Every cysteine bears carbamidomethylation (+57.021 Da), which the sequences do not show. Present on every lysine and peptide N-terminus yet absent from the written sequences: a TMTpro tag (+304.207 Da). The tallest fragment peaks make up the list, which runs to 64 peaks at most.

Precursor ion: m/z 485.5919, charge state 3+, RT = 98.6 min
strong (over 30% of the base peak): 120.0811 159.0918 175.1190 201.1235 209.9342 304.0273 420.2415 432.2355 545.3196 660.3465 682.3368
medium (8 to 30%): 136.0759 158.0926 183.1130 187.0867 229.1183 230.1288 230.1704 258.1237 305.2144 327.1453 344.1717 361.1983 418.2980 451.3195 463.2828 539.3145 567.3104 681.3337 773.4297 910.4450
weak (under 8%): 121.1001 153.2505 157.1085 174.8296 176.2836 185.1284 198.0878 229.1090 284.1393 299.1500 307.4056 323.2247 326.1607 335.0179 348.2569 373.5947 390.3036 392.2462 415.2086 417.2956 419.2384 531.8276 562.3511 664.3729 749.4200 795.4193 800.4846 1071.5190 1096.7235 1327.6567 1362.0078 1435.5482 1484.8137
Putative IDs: {"DFDLDLAWR": 0.99}
PTMs: only the fixed ones | Elemental formula: C61[13C]7H100N14[15N]2O19 | Calculated mass: 1453.7526 Da | Matched intensity: 72% | Bond coverage: 8 of 8 | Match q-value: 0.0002 | Taxon: Rattus norvegicus
Peak assignments:
ion	m/z
imm F	120.0811
y1-H2O	157.1085
y1-NH3	158.0926
imm W	159.0918
y1	175.1190
internal LA	185.1284
internal DL-CO	201.1235
internal DL	229.1183
internal AW-CO	230.1288
internal AW	258.1237
intact tag	305.2144
y2-NH3	344.1717
y2	361.1983
a1	392.2462
y3-NH3	415.2086
b1	420.2415
y3	432.2355
a2	539.3145
y4	545.3196
b2	567.3104
y5	660.3465
b3	682.3368
y6	773.4297
b4	795.4193
b5	910.4450

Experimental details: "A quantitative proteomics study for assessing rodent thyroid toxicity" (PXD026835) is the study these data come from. The sample analysed here came from Rattus norvegicus. Sample conditions: strain: Wistar (RjHan:WI), male; material: liver; fraction: 1. Proteolysis was carried out with trypsin. Note that the data were acquired on Q Exactive HF with HCD fragmentation.